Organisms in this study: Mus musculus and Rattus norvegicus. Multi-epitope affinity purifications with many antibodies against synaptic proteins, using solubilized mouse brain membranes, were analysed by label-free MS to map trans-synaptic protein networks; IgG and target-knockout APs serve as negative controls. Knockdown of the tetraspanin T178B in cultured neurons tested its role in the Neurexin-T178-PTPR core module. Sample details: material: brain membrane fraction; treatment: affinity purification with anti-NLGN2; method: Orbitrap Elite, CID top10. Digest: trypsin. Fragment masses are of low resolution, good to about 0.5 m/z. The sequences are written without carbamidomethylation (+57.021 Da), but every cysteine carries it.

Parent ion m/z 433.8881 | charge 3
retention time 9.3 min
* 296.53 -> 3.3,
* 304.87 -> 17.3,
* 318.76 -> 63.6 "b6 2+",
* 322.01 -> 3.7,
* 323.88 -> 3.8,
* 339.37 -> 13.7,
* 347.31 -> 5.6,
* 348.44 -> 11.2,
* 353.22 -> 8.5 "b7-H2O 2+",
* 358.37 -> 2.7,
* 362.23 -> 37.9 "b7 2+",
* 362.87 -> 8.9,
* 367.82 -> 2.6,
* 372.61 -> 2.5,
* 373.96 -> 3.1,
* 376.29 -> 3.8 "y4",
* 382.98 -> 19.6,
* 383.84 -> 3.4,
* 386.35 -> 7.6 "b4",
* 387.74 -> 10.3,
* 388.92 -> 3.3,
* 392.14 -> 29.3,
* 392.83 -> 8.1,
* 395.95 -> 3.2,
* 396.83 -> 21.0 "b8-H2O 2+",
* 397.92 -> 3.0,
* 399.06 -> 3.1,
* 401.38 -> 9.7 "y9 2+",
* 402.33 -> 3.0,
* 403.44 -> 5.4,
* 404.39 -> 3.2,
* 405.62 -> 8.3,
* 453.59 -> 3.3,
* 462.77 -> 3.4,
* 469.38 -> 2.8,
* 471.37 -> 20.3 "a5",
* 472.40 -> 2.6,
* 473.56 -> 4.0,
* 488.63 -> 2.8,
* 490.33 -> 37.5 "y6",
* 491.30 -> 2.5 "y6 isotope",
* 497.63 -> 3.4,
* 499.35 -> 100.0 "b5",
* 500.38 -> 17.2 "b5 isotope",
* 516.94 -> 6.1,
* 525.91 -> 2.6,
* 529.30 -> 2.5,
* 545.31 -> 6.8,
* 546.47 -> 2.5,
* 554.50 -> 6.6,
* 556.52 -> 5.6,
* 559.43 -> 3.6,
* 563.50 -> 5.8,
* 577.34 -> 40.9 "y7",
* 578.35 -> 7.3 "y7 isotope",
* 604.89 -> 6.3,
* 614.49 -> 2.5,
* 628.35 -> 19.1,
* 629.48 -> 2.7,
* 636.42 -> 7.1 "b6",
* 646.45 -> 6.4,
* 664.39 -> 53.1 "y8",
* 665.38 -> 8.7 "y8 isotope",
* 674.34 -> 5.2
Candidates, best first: {"R[Methyl]GASLHSSGGSGGR": "85%"}
PTMs: methylation on R1; Molecular formula: C50H86N22O19; Calculated monoisotopic mass: 1298.6440 Da; Precursor error: -1.1 ppm; Intensity explained: 61%; Observed mass: 1298.642 Da; Residues the ladder does not order: R1-S4, S11-R14